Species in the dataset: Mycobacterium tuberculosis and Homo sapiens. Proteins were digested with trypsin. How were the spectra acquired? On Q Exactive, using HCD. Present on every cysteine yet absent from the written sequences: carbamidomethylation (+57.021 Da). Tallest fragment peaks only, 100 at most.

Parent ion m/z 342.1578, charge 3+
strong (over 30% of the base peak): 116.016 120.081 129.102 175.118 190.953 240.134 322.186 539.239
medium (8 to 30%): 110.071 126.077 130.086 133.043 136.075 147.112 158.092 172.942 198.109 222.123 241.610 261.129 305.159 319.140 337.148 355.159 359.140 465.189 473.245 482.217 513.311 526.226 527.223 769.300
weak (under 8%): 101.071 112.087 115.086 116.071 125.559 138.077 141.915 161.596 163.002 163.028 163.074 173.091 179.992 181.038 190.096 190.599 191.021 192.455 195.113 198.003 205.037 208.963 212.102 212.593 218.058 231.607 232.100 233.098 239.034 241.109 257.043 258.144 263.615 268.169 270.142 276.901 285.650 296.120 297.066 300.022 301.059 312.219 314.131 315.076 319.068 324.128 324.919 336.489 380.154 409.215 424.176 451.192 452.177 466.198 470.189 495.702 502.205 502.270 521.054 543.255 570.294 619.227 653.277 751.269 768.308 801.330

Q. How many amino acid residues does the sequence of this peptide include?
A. It has 8 residues.

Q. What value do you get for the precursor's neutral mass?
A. 1023.452 Da, where the mass equals 3 times (m/z − 1.00728).

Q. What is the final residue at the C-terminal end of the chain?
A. Arginine (R)

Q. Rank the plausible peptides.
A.
1) QKDNGCFR 0.99

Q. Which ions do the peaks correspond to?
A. 101.07 a(1)+; 112.09 Imm-R-NH3; 120.08 b(2)-H2O++; 133.04 Imm-C(cam); 158.09 y(1)-NH3+; 161.60 y(2)++; 175.12 y(1)+; 218.06 int(GC); 233.10 y(3)-NH3++; 240.13 b(2)-NH3+; 241.61 y(3)++; 263.62 b(5)-NH3++; 305.16 y(2)-NH3+; 322.19 y(2)+; 336.49 precursor-NH3+++; 355.16 b(3)-NH3+; 465.19 y(3)-NH3+; 482.22 y(3)+; 526.23 b(5)-NH3+; 539.24 y(4)+; 543.26 b(5)+; 653.28 y(5)+; 751.27 y(6)-NH3+; 768.31 y(6)+

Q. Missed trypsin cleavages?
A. Yes: after K2 (1 in all).

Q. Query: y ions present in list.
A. y1, y2, y3, y4, y5 and y6.

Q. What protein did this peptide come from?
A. Pregnancy zone protein (PZP, P20742, Homo sapiens), residues 1080 to 1087; number of other genes with the same peptide: 1.

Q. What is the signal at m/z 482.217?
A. Peak at m/z 482.217, assigned y(3)+: the last 3 residues (CFR), charge 1+.